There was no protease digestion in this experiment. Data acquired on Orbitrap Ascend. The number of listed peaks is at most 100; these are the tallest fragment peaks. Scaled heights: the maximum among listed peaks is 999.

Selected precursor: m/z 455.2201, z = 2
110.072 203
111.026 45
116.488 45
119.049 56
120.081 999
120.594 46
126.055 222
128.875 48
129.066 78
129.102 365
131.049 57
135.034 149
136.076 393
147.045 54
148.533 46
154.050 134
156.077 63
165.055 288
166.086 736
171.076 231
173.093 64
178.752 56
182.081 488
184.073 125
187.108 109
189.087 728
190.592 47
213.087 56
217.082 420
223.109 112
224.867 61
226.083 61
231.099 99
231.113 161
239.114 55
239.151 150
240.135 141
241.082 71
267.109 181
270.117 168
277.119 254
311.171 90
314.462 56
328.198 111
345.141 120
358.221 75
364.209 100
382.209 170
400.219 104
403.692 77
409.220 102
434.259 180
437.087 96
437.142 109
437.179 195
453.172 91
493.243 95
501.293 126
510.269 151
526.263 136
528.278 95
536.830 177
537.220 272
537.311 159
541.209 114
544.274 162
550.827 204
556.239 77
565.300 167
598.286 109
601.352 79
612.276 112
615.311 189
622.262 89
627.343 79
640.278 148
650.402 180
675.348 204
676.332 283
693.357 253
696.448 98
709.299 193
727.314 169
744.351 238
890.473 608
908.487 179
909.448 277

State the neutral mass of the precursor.
908.426 Da, from (m/z − 1.00728) × 2.

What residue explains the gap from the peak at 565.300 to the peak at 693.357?
The interval measures 128.057 and matches glutamine (Q), residue mass 128.059.

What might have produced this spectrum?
{"SEQKAAEF": "99%"}

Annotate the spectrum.
120.08  imm F
166.09  y1
189.09  a2
217.08  b2
676.33  y6-NH3
277.12  y2-H2O
693.36  y6
744.35  b7
675.35  y6-H2O
615.31  b6
565.30  y5
544.27  b5
526.26  b5-H2O
345.14  b3
328.20  int(QKA)
598.29  b6-NH3
400.22  int(KAAE)

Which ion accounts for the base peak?
The signal at m/z 120.081 is annotated imm F: the immonium ion of phenylalanine.

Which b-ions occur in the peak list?
b2, b3, b5, b6 and b7.

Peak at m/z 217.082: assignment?
Ion: b2. m/z: 217.082. Corresponds to the first 2 residues (SE), charge 1+.